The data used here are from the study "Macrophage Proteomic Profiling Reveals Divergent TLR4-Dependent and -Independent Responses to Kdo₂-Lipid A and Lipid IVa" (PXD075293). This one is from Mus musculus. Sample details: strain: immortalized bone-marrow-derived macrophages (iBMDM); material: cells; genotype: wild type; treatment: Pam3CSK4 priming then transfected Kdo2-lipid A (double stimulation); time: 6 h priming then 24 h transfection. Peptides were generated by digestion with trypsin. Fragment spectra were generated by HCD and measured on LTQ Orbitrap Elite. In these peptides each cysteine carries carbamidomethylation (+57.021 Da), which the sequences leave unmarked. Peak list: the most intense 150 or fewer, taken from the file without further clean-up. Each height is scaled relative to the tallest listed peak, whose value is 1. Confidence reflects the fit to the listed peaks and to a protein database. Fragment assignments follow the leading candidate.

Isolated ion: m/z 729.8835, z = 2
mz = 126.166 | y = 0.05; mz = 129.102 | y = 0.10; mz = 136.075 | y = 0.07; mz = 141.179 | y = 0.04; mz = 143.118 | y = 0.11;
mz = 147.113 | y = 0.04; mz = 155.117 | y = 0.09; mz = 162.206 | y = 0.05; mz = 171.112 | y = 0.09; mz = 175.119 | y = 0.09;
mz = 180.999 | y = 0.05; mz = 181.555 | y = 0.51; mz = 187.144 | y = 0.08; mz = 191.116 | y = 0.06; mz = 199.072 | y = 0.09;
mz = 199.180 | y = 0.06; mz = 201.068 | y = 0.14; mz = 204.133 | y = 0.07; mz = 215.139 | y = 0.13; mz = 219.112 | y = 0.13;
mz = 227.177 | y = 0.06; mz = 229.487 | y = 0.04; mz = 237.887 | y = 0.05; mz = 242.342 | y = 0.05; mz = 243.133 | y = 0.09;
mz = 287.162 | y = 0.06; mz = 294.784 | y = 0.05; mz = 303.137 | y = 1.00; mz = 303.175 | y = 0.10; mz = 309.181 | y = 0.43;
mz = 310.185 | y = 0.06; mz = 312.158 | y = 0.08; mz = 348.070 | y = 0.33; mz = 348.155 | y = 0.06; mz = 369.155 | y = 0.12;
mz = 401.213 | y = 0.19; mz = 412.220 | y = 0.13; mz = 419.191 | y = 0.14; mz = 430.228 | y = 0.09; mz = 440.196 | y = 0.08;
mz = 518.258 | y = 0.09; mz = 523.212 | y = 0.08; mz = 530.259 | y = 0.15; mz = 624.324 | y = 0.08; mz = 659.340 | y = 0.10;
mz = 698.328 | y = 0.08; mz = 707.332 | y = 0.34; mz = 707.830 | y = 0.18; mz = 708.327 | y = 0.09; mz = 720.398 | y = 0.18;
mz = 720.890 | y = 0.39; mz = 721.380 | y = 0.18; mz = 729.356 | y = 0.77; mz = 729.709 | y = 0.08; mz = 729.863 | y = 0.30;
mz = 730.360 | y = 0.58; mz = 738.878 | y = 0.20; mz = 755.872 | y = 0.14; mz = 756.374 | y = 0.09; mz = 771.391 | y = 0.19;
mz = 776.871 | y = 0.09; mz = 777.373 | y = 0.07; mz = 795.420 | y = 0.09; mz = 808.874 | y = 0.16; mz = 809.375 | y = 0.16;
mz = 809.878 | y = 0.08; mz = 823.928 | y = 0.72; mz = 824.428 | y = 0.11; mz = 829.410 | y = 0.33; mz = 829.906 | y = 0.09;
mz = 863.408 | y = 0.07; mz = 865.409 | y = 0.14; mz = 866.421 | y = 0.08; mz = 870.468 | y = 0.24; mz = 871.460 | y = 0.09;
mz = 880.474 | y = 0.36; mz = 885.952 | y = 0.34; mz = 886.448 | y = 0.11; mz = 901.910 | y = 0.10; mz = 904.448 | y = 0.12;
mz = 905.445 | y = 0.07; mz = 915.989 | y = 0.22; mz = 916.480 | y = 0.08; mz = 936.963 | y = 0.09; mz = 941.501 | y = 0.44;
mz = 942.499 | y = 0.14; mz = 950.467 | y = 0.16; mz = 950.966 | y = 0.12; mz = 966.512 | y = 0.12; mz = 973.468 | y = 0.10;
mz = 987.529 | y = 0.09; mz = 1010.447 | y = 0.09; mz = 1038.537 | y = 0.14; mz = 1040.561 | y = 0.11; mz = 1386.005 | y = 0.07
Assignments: y1 175.119; y3 401.213; y4 530.259; y6 771.391; y7 870.468; y8 941.501; y9 1040.561; b2 219.112; b3 348.155; b4 419.191; b5 518.258; a2 191.116; prec-H2O²⁺ 720.890; prec-NH3²⁺ 721.380; y8 M+1 942.499
Putative IDs: {"FAEAVAVQLEPER": 0.99}
Modifications: none
Molecular formula: C65H103N17O21
Mass error: +0.7 ppm
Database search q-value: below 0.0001
Protein: Rho GTPase-activating protein 30 (Arhgap30, Q640N3)
Position in protein: 114-126
Residues whose order the peaks leave open: F1-A2, Q8-L9, P11-E12